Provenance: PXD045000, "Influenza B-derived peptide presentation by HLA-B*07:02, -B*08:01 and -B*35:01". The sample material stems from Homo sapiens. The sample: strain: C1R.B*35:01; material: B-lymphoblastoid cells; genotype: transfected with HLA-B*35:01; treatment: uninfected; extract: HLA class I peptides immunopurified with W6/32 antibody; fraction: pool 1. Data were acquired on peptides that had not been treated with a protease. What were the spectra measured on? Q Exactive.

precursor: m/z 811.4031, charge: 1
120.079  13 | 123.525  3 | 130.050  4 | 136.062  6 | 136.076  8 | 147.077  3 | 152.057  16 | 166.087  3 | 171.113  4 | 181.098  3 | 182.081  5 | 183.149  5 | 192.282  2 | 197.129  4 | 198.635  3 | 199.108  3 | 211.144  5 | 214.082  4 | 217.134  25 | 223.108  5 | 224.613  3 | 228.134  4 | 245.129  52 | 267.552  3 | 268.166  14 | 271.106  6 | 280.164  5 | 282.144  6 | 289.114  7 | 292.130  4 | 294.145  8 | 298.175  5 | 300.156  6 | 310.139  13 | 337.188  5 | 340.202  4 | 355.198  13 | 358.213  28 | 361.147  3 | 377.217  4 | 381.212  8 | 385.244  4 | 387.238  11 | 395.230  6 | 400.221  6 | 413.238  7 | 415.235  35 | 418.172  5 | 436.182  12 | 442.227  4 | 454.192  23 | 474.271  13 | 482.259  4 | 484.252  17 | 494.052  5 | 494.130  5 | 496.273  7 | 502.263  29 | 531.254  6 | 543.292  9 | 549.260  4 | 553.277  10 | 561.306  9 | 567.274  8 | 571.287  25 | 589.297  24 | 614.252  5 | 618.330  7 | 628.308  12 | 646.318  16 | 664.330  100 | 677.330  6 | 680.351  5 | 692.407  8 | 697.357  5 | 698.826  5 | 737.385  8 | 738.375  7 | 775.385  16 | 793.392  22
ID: FPIGSSGF - near certain
Mods: none
Calculated mass: 810.3912 Da
Precursor error: +5.7 ppm
Intensity explained: 67%
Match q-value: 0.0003
Protein match: Nuclear pore complex protein Nup153 (NUP153, P49790)
Taxon: Homo sapiens
Interpreted peaks: 120.079 = imm(F), 166.087 = y1, 171.113 = internal-IG, 183.149 = internal-PI-CO, 211.144 = internal-PI, 217.134 = a2, 223.108 = y2, 245.129 = b2, 268.166 = internal-PIG, 289.114 = internal-GSSG, 292.130 = y3-H2O, 310.139 = y3, 355.198 = internal-PIGS, 358.213 = b3, 387.238 = a4, 415.235 = b4, 436.182 = y5-H2O, 442.227 = internal-PIGSS, 454.192 = y5, 474.271 = a5, 484.252 = b5-H2O, 502.263 = b5, 549.260 = y6-H2O, 561.306 = a6, 567.274 = y6, 571.287 = b6-H2O, 589.297 = b6, 628.308 = b7-H2O, 646.318 = b7, 664.330 = y7, 793.392 = precursor-H2O